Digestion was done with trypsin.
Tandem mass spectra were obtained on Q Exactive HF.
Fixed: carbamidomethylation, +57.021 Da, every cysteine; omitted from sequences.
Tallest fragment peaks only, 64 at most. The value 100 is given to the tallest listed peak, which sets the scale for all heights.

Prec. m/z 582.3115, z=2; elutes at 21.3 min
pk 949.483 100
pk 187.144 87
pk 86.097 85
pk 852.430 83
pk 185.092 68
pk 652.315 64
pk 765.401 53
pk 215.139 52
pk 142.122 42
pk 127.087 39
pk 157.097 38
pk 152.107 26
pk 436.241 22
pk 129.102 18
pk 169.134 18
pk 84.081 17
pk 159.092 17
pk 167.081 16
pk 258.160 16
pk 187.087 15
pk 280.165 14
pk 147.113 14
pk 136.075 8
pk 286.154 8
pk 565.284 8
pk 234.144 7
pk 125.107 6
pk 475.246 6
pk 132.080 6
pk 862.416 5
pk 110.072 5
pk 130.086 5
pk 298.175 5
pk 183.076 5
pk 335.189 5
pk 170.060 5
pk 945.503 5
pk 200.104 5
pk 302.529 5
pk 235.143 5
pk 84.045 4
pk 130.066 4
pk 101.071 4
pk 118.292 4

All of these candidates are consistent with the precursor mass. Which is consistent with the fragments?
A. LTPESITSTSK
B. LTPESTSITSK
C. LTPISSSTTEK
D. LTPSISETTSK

Answer: D
A count of matched b and y ions gives 7 for A, 7 for B, 7 for C and 11 for D.

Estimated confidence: very high
Fragment assignments:
y(9) 949.483
a(2) 187.144
Imm-L/I 86.097
y(8) 852.430
int. PS 185.092
y(6) 652.315
y(7) 765.401
b(2) 215.139
int. PS-CO 157.097
y(4) 436.241
y(1)-H2O 129.102
Imm-K-NH3 84.081
int. PS-H2O 167.081
int. PSI-H2O 280.165
y(1) 147.113
y(5) 565.284
y(2) 234.144
y(9)^2 475.246
y(1)-NH3 130.086
int. PSI 298.175
y(3) 335.189
Imm-E-H2O 84.045